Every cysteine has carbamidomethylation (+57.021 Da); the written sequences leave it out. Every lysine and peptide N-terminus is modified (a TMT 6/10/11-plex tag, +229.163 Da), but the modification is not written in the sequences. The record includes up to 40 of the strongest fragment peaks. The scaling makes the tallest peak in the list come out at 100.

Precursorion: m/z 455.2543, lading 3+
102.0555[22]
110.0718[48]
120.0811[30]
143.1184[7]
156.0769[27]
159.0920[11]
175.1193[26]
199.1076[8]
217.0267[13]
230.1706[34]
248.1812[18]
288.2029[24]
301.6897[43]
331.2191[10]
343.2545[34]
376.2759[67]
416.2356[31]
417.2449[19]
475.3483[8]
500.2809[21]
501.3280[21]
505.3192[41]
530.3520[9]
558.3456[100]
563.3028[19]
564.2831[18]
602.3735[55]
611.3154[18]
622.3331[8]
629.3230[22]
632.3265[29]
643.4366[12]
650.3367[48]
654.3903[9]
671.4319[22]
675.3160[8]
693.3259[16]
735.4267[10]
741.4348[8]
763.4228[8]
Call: TLGGLEM[+15.9949]ELR
Confidence in the match: confident, 99%
Not ruled out: -
Formula: C55[13C]4H103N14[15N]O19S
Monoisotopic mass: 1362.7380 Da
Error: +2.3 ppm
Matched intensity: 39%
Backbone bonds with an ion: 8 of 9
Stretches of unproven order: L2-G3
Annotated peaks: y1 +R at 175.1193, y2 +L at 288.2029, y3 +E at 417.2449, y4 +M[+15.9949] at 564.2831, y5 +E at 693.3259, b1 +T at 331.2191, b3 +LG at 501.3280, b4 +G at 558.3456, b5 +L at 671.4319, y4-CH4SO at 500.2809, y5-CH4SO at 629.3230, y5-H2O at 675.3160, a4 at 530.3520, a5 at 643.4366, immonium E at 102.0555, tag ion at 230.1706

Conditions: The origin of the sample is Rattus norvegicus. Conditions of this sample: material: adenohypophysis; multiplexed conditions: negative control and GnRH (gonadorelin) treated. The enzyme used for digestion was trypsin. Spectra from Q Exactive HF, fragmentation method HCD.